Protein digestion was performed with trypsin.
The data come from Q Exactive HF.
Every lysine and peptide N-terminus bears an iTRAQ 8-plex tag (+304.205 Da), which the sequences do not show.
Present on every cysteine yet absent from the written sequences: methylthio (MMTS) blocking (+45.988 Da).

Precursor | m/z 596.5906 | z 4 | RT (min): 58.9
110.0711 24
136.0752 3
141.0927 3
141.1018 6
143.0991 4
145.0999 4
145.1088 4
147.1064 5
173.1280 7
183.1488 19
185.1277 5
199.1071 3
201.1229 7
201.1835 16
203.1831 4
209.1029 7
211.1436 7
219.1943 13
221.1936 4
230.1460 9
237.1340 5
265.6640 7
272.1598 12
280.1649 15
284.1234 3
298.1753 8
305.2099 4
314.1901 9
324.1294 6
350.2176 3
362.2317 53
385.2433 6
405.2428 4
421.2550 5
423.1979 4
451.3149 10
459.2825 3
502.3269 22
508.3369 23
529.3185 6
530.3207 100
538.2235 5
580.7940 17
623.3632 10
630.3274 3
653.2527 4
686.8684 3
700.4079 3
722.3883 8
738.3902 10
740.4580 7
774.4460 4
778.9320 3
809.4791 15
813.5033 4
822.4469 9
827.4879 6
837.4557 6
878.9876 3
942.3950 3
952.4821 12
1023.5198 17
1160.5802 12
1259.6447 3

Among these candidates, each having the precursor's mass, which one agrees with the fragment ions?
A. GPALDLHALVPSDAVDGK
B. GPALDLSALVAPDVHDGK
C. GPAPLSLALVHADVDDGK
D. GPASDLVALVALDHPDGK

Choice C, GPAPLSLALVHADVDDGK.

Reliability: 0.99
Fragment ions: 110.0711 -> immonium H | 173.1280 -> LS-CO internal | 183.1488 -> PL-CO internal | 185.1277 -> LA internal | 201.1229 -> LS internal | 209.1029 -> HA internal | 211.1436 -> PL internal | 237.1340 -> VH internal | 272.1598 -> SLA internal | 280.1649 -> PLS-H2O internal | 298.1753 -> PLS internal | 305.2099 -> tag ion | 324.1294 -> HAD internal | 350.2176 -> LVH internal | 362.2317 -> b1 | 385.2433 -> LSLA internal | 421.2550 -> ALVH internal | 423.1979 -> VHAD internal | 451.3149 -> y1 | 459.2825 -> b2 | 502.3269 -> a3 | 508.3369 -> y2 | 530.3207 -> b3 | 580.7940 -> y8^2+ | 623.3632 -> y3 | 630.3274 -> y9^2+ | 686.8684 -> y10^2+ | 722.3883 -> y11^2+ | 738.3902 -> y4 | 740.4580 -> b5 | 778.9320 -> y12^2+ | 809.4791 -> b6-H2O | 822.4469 -> y13^2+ | 827.4879 -> b6 | 837.4557 -> y5 | 878.9876 -> y14^2+ | 952.4821 -> y6 | 1023.5198 -> y7 | 1160.5802 -> y8 | 1259.6447 -> y9